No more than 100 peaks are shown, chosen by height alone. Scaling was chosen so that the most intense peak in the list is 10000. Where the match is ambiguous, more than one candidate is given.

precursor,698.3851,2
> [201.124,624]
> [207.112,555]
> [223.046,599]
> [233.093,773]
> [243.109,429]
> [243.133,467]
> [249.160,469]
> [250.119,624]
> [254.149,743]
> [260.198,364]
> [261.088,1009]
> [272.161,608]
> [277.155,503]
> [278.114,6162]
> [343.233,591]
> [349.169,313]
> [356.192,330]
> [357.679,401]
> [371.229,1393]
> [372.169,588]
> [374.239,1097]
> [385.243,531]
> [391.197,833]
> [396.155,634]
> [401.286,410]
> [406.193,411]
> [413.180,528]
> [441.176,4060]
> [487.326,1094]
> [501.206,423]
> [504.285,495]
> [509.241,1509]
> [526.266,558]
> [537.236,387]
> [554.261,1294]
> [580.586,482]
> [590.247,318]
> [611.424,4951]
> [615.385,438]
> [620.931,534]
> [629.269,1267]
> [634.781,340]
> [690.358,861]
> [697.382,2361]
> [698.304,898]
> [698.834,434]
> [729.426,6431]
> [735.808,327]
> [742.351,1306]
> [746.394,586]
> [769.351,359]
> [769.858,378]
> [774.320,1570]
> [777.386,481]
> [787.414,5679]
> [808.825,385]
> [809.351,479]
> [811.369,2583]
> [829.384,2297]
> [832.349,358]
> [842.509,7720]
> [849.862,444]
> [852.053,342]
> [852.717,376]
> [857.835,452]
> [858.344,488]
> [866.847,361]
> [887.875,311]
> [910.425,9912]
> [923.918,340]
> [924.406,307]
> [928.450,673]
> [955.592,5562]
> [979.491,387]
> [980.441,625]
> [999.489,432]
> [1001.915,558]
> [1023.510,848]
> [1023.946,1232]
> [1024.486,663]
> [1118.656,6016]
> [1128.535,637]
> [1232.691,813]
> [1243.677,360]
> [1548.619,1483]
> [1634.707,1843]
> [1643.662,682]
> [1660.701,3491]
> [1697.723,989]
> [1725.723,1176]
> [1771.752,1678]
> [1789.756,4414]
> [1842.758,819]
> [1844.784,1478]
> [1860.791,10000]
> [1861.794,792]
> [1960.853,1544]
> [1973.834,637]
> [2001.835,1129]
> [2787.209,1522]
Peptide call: YNYLINQLNIK
Assignment confidence: 0.99
Calculated mass: 1394.7558 Da
Explained intensity: 32%
Observed mass: 1394.756 Da
Stretches of unproven order: I10-K11
Assignments: 250.119: a2 | 260.198: y2 | 261.088: b2-NH3 | 278.114: b2 | 356.192: internal-INQ | 374.239: y3 | 391.197: internal-NYL | 413.180: a3 | 441.176: b3 | 487.326: y4 | 504.285: internal-NYLI | 526.266: a4 | 537.236: b4-NH3 | 554.261: b4 | 615.385: y5 | 729.426: y6 | 842.509: y7 | 955.592: y8 | 1118.656: y9 | 1232.691: y10

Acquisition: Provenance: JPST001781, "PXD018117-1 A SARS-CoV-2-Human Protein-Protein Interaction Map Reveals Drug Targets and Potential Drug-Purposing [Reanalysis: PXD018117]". Affinity-purification mass spectrometry was used to map physical interactions between 26 SARS-CoV-2 proteins, used as baits, and human host proteins in cultured human cells, to find druggable host factors. enzyme=trypsin. Analysis was carried out on Q Exactive Plus.